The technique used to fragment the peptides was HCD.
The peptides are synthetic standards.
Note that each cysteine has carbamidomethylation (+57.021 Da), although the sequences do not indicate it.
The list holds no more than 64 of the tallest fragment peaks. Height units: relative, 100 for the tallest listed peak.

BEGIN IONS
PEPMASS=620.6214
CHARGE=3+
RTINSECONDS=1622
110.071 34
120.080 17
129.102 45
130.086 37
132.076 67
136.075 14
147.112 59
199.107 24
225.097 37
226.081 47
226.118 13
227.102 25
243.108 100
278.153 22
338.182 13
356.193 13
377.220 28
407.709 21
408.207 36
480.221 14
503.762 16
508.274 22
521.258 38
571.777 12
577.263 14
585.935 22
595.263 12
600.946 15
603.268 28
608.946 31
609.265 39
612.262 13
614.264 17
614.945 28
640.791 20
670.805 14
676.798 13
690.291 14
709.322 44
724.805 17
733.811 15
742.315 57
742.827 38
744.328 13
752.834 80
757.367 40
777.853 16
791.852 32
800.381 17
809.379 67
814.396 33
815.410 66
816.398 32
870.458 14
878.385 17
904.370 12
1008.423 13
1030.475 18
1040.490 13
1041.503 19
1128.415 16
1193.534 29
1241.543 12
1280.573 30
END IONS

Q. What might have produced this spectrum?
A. NQLSHSYCLHQDVMK, 99%

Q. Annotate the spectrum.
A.
110.071,imm H
129.102,y1-18
130.086,y1-17
136.075,imm Y
147.112,y1
225.097,b2-18
226.081,b2-17
243.108,b2
278.153,y2
338.182,b3-18
356.193,b3
377.220,y3
480.221,internal-HQDV
612.262,b10-17(2+)
614.945,precursor-17(3+)
640.791,y10(2+)
709.322,y11(2+)
733.811,b12-17(2+)
742.315,b12(2+)
744.328,y12-17(2+)
752.834,y12(2+)
757.367,y6
791.852,b13(2+)
800.381,y13-18(2+)
809.379,y13(2+)
870.458,y7
1030.475,y8
1193.534,y9
1280.573,y10

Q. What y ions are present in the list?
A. y1, y2, y3, y6, y7, y8, y9, y10, y11, y12 and y13.